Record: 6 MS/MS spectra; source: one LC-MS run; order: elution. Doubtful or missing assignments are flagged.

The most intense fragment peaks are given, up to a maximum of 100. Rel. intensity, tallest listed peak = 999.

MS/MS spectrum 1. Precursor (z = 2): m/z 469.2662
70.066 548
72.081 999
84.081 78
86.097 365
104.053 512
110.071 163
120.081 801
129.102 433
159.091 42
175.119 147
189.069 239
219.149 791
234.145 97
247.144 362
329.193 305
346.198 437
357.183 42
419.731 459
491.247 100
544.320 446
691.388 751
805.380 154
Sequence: VFFSKPGR
ID confidence: 99%
Lower-ranked matches: none close
Residues whose order the peaks leave open: S4-K5, P6-G7
Assigned peaks: y1 = 175.119 | y3 = 329.193 | y5 = 544.320 | y6 = 691.388 | y6^2 = 346.198 | y7^2 = 419.731 | b2 = 247.144 | a2 = 219.149 | immonium P = 70.066 | immonium V = 72.081 | immonium K-NH3 = 84.081 | immonium F = 120.081

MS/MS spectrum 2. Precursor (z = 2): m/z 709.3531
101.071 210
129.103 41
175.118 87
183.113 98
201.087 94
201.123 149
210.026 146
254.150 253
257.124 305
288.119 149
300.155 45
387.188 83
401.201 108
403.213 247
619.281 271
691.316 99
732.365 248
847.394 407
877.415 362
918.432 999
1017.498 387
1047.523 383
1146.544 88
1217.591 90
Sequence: LSAEVADLSEPMR
ID confidence: 99%
Lower-ranked matches: none close
Residues whose order the peaks leave open: L1-S2, S9-E10, P11-M12
Assigned peaks: y1 = 175.118 | y3 = 403.213 | y5 = 619.281 | y6 = 732.365 | y7 = 847.394 | y8 = 918.432 | y9 = 1017.498 | y10 = 1146.544 | y11 = 1217.591 | b2 = 201.123 | b4 = 401.201 | b2-H2O = 183.113 | b3-H2O = 254.150 | int(AE) = 201.087 | int(SAE) = 288.119 | int(AEV) = 300.155 | int(SAEV) = 387.188

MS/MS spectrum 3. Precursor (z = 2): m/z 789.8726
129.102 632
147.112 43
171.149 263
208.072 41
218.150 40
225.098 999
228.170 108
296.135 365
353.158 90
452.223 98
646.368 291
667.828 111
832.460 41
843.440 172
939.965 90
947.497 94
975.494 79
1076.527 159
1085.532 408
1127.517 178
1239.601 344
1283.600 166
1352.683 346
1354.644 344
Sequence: SHAGVASC[Carbamidomethyl]MFEALAK
ID confidence: 90%
Lower-ranked matches: none close
Residues whose order the peaks leave open: S1-H2, A6-L13
Assigned peaks: y1 = 147.112 | y2 = 218.150 | y10 = 1127.517 | y12 = 1283.600 | y13 = 1354.644 | b2 = 225.098 | b3 = 296.135 | b4 = 353.158 | b5 = 452.223 | y1-H2O = 129.102
Further peaks fit a co-eluting peptide: VKLYEDSVPLFNR [z=2] - b2 = 228.170 | y5 = 646.368 | y7 = 832.460 | y8 = 947.497 | y9 = 1076.527 | y10 = 1239.601 | y11 = 1352.683

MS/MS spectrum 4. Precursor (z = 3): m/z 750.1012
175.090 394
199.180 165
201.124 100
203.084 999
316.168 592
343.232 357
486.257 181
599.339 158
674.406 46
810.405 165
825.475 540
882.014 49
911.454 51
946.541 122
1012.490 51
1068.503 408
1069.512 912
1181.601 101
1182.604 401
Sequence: DLKEIPENIKQDLQIKPVK
ID confidence: 60%
Lower-ranked matches: none close
Assigned peaks: y3 = 343.232 | y14^2 = 825.475 | y15^2 = 882.014 | y16^2 = 946.541 | b4 = 486.257 | b5 = 599.339 | a2 = 201.124

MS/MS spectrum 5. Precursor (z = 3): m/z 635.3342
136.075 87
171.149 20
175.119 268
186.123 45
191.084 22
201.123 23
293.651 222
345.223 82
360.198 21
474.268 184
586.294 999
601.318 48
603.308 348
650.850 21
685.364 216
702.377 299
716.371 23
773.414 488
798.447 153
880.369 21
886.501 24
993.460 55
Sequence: VFFNADGELLLVPEQGR
ID confidence: 90%
Lower-ranked matches: none close
Residues whose order the peaks leave open: V1-L9, P13-E14, Q15-G16
Assigned peaks: y1 = 175.119 | y3 = 360.198 | y5 = 586.294 | y5^2 = 293.651 | y6 = 685.364 | y7 = 798.447 | b9 = 993.460

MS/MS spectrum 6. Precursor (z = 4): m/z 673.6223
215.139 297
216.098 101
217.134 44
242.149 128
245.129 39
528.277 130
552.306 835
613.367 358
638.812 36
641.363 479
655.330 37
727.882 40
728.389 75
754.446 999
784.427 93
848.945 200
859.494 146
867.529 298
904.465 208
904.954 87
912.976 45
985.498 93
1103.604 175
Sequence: ERLELLLQELQNKVEENPQLQK
ID confidence: 90%
Lower-ranked matches: none close
Residues whose order the peaks leave open: E1-E4, Q11-V14, E15-N17, P18-K22
Assigned peaks: y5 = 613.367 | y8 = 985.498 | y12^2 = 727.882 | y13^2 = 784.427 | y14^2 = 848.945 | y15^2 = 912.976 | b4 = 528.277 | b5 = 641.363 | b6 = 754.446 | b7 = 867.529 | y15-NH3^2 = 904.465 | int(LQ) = 242.149

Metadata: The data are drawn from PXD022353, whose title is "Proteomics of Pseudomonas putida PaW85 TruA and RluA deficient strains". Source species: Pseudomonas putida KT2440. The digestion used trypsin. Acquisition was done on LTQ Orbitrap XL.